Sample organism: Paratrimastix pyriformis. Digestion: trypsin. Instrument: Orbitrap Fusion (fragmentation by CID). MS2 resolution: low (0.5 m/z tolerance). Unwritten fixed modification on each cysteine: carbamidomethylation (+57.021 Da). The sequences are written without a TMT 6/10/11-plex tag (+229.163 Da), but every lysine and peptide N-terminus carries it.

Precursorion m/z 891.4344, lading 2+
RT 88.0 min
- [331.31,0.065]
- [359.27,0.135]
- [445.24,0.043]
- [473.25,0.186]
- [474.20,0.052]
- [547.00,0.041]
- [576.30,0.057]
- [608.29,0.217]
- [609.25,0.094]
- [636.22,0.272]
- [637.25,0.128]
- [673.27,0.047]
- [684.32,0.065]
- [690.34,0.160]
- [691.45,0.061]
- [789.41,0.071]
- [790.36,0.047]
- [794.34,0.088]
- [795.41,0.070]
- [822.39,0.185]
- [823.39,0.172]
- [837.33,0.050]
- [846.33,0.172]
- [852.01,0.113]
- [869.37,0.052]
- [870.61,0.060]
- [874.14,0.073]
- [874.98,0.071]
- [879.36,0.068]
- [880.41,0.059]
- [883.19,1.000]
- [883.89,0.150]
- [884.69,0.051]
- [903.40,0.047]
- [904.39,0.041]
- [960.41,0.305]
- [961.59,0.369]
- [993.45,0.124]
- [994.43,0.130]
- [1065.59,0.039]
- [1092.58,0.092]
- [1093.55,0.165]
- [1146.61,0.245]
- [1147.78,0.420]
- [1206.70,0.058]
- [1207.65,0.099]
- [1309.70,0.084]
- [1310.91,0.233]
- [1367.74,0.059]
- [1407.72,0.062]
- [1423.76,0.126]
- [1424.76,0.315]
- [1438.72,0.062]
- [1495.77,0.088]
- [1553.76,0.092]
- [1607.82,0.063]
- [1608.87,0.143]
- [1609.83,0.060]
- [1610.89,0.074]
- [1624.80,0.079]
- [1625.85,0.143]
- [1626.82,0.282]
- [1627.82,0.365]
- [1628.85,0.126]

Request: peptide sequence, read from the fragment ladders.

The neutral mass calculated from the precursor m/z 891.4344 and charge 2+ is 1780.854 Da.

y series | from C-terminus | start H2O + H+ (19.018):
y(n) 576.30: +557.28 = a gap that this step does not resolve
y(n) 690.34: +114.04 = N
y(n) 789.41: +99.07 = V
y(n) 903.40: +113.99 = N
y(n) 960.41: +57.01 = G
y(n) 1146.61: +186.20 = W
y(n) 1309.70: +163.09 = Y
y(n) 1423.76: +114.06 = N
Step from the final y ion to the whole peptide (MH+): 358.10 = E with the terminal +229.16

b-ion series, N-terminus onward, starting at 1.007 (a proton):
b1 359.27: +358.26 = E with the terminal +229.16
b2 473.25: +113.98 = N
b3 636.22: +162.97 = Y
b4 822.39: +186.17 = W
b5 879.36: +56.97 = G
b6 993.45: +114.09 = N
b7 1092.58: +99.13 = V
b8 1206.70: +114.12 = N
b(n) 1607.82: +401.12 = a gap that this step does not resolve
Whole peptide (MH+, less water) minus the last b ion: 156.03 = R

Partial sequence: ENYWGNVN[401.12 Da]R.

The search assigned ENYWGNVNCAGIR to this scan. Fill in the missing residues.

401.12: C[Carbamidomethyl]AGI, 401.173 by calculation
The whole peptide comes to 1780.852 Da, against 1780.854 measured.

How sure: 99%
Explained peaks: 960.41 is y9; 636.22 is b3; 1146.61 is y10; 608.29 is a3; 473.25 is b2; 822.39 is b4; 690.34 is y6; 359.27 is b1; 637.25 is b3 13C; 1423.76 is y12; 993.45 is b6; 1092.58 is b7; 794.34 is a4; 1309.70 is y11; 789.41 is y7; 879.36 is b5; 331.31 is a1; 1607.82 is b12; 691.45 is y6 13C; 1206.70 is b8; 576.30 is y5; 474.20 is b2 13C; 673.27 is y6-NH3; 903.40 is y8; 790.36 is y7 13C; 445.24 is a2